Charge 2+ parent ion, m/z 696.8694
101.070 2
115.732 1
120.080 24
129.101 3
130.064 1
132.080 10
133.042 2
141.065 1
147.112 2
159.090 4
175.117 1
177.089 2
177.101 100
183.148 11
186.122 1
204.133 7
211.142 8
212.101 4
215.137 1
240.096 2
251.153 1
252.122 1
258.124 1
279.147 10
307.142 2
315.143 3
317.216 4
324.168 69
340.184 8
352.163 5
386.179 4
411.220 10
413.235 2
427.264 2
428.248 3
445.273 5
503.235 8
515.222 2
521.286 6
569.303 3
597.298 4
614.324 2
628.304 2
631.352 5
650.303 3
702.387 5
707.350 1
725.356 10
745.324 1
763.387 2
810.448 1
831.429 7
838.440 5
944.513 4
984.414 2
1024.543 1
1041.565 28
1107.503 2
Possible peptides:
1. [+57.0215]-FFPLEAWQIGK (likely)
Annotation:
101.070 2 imm Q
115.732 1 unknown
120.080 24 imm F
129.101 3 y1-H2O
130.064 1 unknown
132.080 10 unknown
133.042 2 unknown
141.065 1 unknown
147.112 2 y1
159.090 4 imm W
175.117 1 unknown
177.089 2 unknown
177.101 100 a1
183.148 11 PL-CO internal
186.122 1 y2-H2O
204.133 7 y2
211.142 8 PL internal
212.101 4 unknown
215.137 1 unknown
240.096 2 unknown
251.153 1 unknown
252.122 1 unknown
258.124 1 unknown
279.147 10 unknown
307.142 2 unknown
315.143 3 WQ internal
317.216 4 y3
324.168 69 a2
340.184 8 PLE internal
352.163 5 b2
386.179 4 AWQ internal
411.220 10 PLEA internal
413.235 2 unknown
427.264 2 y4-H2O
428.248 3 y4-NH3
445.273 5 y4
503.235 8 unknown
515.222 2 EAWQ internal
521.286 6 y9++
569.303 3 unknown
597.298 4 PLEAW internal
614.324 2 y5-NH3
628.304 2 unknown
631.352 5 y5
650.303 3 unknown
702.387 5 y6
707.350 1 unknown
725.356 10 PLEAWQ internal
745.324 1 unknown
763.387 2 unknown
810.448 1 unknown
831.429 7 y7
838.440 5 unknown
944.513 4 y8
984.414 2 unknown
1024.543 1 y9-NH3
1041.565 28 y9
1107.503 2 unknown

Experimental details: The proteins were cleaved with trypsin. How were the ions fragmented? By HCD.